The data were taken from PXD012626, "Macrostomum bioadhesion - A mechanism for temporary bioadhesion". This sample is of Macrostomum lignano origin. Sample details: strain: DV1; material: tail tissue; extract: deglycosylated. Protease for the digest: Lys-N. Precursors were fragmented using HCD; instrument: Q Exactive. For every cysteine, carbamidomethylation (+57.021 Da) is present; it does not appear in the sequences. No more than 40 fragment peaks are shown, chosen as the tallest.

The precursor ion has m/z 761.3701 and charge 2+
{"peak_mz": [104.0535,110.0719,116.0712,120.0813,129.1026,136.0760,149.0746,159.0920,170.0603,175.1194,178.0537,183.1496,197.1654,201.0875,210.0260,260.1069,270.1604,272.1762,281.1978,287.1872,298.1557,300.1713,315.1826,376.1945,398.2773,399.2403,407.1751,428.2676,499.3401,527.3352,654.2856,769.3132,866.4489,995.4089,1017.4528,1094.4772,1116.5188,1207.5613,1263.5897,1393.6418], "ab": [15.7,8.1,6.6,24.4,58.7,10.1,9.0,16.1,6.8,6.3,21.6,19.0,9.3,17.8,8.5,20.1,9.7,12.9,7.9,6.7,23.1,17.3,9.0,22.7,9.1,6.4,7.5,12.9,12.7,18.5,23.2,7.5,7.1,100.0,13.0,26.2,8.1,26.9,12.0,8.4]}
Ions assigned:
| m/z | ion |
|---|---|
| 175.12 | y1 |
| 376.19 | y3 |
| 654.29 | y5 |
| 769.31 | y6 |
| 995.41 | y8 |
| 1094.48 | y9 |
| 1207.56 | y10 |
| 1393.64 | y11 |
| 315.18 | b2 |
| 428.27 | b3 |
| 527.34 | b4 |
| 298.16 | b2-NH3 |
| 287.19 | a2 |
| 499.34 | a4 |
| 272.18 | int. WI-CO |
| 300.17 | int. WI |
| 399.24 | int. WIV |
| 136.08 | Y immonium |
| 159.09 | W immonium |
Proposed sequence: KWIVPEDYDNSR
Probability correct: 0.99
Other possibilities: none close
Chemical formula: C68H100N18O22
Error: -0.2 ppm
Intensity explained: 55%
Order not fixed by the main ion series: P5-E6, Y8-D9, N10-S11